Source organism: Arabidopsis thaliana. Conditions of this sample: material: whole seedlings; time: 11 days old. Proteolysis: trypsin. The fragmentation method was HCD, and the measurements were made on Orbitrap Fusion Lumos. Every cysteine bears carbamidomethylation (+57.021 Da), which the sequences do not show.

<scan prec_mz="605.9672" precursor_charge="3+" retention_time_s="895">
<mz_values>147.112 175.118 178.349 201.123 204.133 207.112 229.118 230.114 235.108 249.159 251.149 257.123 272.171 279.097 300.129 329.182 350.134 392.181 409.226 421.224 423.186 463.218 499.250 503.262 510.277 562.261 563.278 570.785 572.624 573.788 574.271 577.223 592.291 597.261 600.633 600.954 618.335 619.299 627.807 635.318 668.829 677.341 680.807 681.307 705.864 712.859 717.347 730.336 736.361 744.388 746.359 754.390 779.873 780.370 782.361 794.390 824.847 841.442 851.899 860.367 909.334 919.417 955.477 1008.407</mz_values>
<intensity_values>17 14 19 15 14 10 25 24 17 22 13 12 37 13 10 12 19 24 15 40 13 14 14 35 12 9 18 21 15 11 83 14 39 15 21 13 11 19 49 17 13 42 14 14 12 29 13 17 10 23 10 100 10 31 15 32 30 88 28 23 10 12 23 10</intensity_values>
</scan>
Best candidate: IDYAVNGQNPPHTHPR
Conf.: 0.99
Monoisotopic mass: 1814.8812 Da | Share of listed intensity explained: 42% | Bonds covered: 13 of 15 | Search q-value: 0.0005 | Precursor neutral mass: 1814.880 Da
Peak labels:
ion	m/z
y7	841.442
y11++	627.807
y12++	677.341
y7++	421.224
y2	272.171
y14++	794.390
y13++	712.859
y15++	851.899
b2	229.118
b3	392.181
y6	744.388
y8	955.477
y10++	570.785
y11-NH3++	619.299
int DYA	350.134
a2	201.123
y3	409.226
y1	175.118
b4	463.218
y12-NH3++	668.829
y4	510.277
int NGQ	300.129